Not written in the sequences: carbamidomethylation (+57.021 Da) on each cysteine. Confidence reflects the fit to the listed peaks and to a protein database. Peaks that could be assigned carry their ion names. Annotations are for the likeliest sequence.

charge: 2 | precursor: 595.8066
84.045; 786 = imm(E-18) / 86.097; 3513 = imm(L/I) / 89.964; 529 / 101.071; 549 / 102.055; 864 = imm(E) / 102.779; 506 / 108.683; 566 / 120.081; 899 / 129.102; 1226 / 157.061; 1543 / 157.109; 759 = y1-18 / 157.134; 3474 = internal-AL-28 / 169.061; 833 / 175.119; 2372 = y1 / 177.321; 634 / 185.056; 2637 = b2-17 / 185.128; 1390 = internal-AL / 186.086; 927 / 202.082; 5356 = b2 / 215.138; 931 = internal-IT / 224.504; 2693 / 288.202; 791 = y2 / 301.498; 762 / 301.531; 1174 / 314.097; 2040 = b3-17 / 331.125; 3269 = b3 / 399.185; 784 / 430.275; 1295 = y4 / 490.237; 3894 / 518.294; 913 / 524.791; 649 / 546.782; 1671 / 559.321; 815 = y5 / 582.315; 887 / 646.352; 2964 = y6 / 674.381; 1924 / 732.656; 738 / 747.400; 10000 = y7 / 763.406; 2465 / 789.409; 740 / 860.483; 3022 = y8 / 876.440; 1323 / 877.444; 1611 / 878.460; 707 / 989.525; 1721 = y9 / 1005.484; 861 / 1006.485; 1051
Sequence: SNEITSEAALR 0.99
Formula: C48H83N15O20
Monoisotopic mass: 1189.5939 Da
Precursor mass error: +4.0 ppm
Matched intensity: 59%
Bond coverage: 8 of 10
Source protein: Oxidoreductase (OGH68_20110, A0ABY6IA00)
Protein positions: 44-54

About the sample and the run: Source organism: Streptomyces peucetius subsp. caesius. The protein sample was treated with trypsin for digestion. The measurements used Q Exactive HF as the mass spectrometer and HCD for fragmentation.